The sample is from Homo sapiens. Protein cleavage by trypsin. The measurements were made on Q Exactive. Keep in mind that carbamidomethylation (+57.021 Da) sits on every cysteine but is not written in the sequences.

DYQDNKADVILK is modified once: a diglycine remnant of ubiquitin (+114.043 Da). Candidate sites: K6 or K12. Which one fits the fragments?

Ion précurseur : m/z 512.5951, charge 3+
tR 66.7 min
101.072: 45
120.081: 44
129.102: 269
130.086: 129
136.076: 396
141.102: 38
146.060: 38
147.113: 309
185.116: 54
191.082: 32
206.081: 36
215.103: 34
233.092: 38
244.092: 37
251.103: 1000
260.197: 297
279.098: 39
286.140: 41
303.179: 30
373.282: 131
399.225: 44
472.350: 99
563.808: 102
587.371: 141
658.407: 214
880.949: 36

So it is K6: DYQDNK[+114.0429]ADVILK. Ion(s) y1 at 147.113, y2 at 260.197 and y5 at 587.371: match for K6, no match for K12.

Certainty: very high, 99%
Fragment assignments: {"101.072": "imm. Q", "129.102": "y1-H2O", "130.086": "y1-NH3", "136.076": "imm. Y", "147.113": "y1", "215.103": "int DV", "244.092": "int QD", "251.103": "a2", "260.197": "y2", "279.098": "b2", "286.140": "int ADV", "373.282": "y3", "399.225": "int ADVI", "472.350": "y4", "587.371": "y5"}